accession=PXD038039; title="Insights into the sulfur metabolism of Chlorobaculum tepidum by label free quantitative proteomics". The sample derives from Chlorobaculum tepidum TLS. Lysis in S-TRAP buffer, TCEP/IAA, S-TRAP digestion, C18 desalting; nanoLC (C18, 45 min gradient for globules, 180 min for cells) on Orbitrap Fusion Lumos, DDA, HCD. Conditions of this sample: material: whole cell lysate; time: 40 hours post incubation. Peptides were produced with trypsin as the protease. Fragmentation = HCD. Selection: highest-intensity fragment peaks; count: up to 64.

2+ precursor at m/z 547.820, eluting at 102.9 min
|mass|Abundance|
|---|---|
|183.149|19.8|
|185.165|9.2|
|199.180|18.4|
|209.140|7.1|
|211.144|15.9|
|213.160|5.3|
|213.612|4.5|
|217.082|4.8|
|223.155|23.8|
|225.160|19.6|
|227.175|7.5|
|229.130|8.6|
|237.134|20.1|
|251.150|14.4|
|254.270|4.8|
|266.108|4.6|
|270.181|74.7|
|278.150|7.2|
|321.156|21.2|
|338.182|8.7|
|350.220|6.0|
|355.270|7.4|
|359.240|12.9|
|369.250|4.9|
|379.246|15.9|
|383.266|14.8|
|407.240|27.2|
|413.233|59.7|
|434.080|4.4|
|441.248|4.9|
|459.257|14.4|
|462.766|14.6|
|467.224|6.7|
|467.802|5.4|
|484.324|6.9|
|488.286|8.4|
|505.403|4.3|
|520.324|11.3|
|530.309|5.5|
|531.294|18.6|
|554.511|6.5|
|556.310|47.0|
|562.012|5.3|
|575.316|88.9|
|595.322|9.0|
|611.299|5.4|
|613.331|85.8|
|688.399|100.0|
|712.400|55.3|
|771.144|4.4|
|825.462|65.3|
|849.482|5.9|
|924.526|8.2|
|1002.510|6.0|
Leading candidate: GLVHISEIAR
Conf.: 0.99
Lower-ranked matches: none
Modifications: none
Formula: C48H83N15O14
Calculated monoisotopic mass: 1093.6244 Da
Matched intensity: 58%
Cleavages seen: 7 of 9
Species: Chlorobaculum tepidum
Order not fixed by the main ion series: G1-L2, A9-R10
Explained peaks: y6 = 688.40, y5 = 575.32, b3 = 270.18, y7 = 825.46, y7^2 = 413.23, b4 = 407.24, internal-HI-CO = 223.16, internal-VH = 237.13, a4 = 379.25, y8^2 = 462.77, internal-HI = 251.15, y3 = 359.24, b5 = 520.32, internal-LV-CO = 185.17, internal-HIS = 338.18, y2-NH3 = 229.13, y4 = 488.29, y8 = 924.53, internal-VH-CO = 209.14, internal-HISE = 467.22, internal-LVH = 350.22, b8 = 849.48, internal-LV = 213.16, internal-SE = 217.08